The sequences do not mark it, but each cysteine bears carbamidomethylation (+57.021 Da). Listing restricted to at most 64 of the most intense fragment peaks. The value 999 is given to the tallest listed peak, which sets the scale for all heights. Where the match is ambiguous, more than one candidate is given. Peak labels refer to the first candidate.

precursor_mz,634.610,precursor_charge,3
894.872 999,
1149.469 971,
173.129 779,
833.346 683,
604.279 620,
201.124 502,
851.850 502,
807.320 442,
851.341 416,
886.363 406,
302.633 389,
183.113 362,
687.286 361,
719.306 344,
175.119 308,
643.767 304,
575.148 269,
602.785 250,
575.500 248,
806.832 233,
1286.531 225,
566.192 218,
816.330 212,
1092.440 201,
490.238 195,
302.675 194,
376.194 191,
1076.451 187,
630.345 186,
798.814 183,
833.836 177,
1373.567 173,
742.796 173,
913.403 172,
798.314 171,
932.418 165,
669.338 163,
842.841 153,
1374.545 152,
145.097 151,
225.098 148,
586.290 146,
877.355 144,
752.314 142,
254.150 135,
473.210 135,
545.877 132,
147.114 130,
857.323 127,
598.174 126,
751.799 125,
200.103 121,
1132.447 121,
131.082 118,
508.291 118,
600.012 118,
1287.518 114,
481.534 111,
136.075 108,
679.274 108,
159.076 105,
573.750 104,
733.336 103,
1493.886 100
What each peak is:
  175.119 y1+
  376.194 y3+
  490.238 y4+
  604.279 y5+
  719.306 y6+
  833.346 y7+
  932.418 y8+
  1092.440 y9+
  1149.469 y10+
  1286.531 y11+
  643.767 y11++
  1373.567 y12+
  687.286 y12++
  751.799 y13++
  851.341 y15++
  894.872 y16++
  201.124 b2+
  807.320 b15++
  473.210 y4-NH3+
  816.330 y7-NH3+
  1132.447 y10-NH3+
  742.796 y13-H2O++
  806.832 y14-H2O++
  842.841 y15-NH3++
  886.363 y16-NH3++
  183.113 b2-H2O+
  254.150 b3-H2O+
  798.314 b15-H2O++
  798.814 b15-NH3++
  173.129 a2+
  131.082 int(SA-CO)
  159.076 int(SA)
  200.103 int(AQ)
  225.098 int(SH)
  851.850 y15++ M+1
Proposed sequence: ISAQESHGCVNDNNSNR (high)
PTMs: only the fixed ones
Chemical formula: C72H116N28O31S
Theoretical neutral mass: 1900.8082 Da
Matched intensity: 71%
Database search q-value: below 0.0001
Protein match: ubiquitinyl hydrolase 1 (EmuJ_001174800, A0A068XY86)
Location: 236-252
Protein's organism: Echinococcus multilocularis

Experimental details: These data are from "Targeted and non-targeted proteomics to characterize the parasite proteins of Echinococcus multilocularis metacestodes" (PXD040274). The sample analysed here came from Echinococcus multilocularis. Experimental condition: material: metacestode vesicle tissue; method: nanoLC C18, Q Exactive, data-dependent label-free. Digestion: trypsin. The method of fragmentation was HCD.